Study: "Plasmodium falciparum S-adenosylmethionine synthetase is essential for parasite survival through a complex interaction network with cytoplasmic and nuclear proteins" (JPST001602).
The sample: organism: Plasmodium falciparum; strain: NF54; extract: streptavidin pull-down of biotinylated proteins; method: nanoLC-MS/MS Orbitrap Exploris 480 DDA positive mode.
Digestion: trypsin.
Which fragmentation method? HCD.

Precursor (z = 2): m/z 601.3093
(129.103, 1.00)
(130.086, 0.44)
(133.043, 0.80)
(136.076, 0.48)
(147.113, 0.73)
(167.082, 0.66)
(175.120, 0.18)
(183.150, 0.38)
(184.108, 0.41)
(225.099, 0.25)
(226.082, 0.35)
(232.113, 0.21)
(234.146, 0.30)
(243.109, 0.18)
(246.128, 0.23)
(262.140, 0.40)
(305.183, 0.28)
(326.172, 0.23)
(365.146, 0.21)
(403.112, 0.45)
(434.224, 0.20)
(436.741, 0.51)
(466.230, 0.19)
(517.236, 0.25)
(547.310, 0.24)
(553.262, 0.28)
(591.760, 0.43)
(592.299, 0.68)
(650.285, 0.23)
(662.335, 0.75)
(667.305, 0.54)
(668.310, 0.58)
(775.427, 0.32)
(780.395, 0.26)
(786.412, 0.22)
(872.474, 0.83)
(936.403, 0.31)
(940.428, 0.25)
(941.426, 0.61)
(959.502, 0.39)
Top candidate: QNSPIDLEASK
Confidence: very strong, 99%
Calculated monoisotopic mass: 1200.5986 Da | Mass error: +4.5 ppm | Share of listed intensity explained: 47% | Cleavages seen: 9 of 10 | Order not shown by the fragments: Q1-N2
Annotation:
* 129.10 = y(1)-H2O
* 130.09 = y(1)-NH3
* 147.11 = y(1)
* 225.10 = b(2)-H2O
* 226.08 = b(2)-NH3
* 234.15 = y(2)
* 243.11 = b(2)
* 305.18 = y(3)
* 326.17 = int(PID)
* 434.22 = y(4)
* 436.74 = y(8)++
* 547.31 = y(5)
* 592.30 = parent-H2O++
* 662.34 = y(6)
* 775.43 = y(7)
* 872.47 = y(8)
* 959.50 = y(9)
Apparently also in the isolation window: QMC[+57.0215]INSGFDK (2+, m/z 600.27): y(2) 262.14, y(4) 466.23, y(5) 553.26, y(6) 667.31, y(7) 780.40